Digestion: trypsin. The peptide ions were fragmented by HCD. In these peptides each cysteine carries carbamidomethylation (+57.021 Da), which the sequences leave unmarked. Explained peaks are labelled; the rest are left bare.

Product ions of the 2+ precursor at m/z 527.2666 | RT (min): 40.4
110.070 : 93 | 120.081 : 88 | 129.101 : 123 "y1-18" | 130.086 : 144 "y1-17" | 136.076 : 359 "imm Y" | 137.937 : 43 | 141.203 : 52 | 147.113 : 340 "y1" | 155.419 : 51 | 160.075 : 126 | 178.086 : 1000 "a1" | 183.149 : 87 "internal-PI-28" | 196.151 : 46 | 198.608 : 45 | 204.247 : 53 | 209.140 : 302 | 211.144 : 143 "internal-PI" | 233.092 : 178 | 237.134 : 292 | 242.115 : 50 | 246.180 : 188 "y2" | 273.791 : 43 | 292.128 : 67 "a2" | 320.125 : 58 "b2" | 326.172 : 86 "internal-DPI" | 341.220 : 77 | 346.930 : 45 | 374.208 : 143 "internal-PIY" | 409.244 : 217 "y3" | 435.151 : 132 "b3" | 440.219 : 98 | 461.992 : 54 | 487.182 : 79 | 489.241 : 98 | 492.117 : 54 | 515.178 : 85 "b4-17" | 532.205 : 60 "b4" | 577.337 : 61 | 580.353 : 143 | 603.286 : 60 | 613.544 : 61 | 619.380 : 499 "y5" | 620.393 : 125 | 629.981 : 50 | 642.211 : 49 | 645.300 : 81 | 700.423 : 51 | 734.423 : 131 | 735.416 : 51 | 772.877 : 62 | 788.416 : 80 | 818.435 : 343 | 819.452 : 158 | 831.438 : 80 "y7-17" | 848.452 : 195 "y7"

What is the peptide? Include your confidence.
(+42.01)-YNDPIYVK (99%)

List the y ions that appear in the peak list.
y1, y2, y3, y5 and y7.

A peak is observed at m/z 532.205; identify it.
Ion: b4. m/z: 532.205. Corresponds to the first 4 residues (YNDP), charge 1+.